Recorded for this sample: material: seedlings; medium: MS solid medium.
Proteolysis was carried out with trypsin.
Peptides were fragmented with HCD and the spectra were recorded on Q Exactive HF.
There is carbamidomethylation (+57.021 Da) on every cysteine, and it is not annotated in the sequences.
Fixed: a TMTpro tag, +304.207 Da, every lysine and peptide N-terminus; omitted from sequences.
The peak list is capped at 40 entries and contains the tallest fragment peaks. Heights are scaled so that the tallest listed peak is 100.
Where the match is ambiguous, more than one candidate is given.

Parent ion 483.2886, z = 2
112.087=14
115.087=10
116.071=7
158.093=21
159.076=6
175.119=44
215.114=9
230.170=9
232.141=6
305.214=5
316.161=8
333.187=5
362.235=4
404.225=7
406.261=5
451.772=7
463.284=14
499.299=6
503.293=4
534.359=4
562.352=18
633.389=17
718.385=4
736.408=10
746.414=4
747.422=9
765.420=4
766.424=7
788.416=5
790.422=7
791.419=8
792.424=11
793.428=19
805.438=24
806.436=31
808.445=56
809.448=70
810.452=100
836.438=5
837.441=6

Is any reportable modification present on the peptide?
The answer is no.

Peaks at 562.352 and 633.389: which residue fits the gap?
The distance between the peaks is 71.037, which fits the residue mass of alanine (A), 71.037.

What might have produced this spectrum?
GTVATGR (very strong, 99%)

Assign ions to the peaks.
ion	m/z
imm. R-NH3	112.09
y1-NH3	158.09
y1	175.12
y2-NH3	215.11
y2	232.14
tag ion	305.21
y3-NH3	316.16
y3	333.19
b1	362.24
y4	404.23
b2	463.28
y5	503.29
a3	534.36
b3	562.35
b4	633.39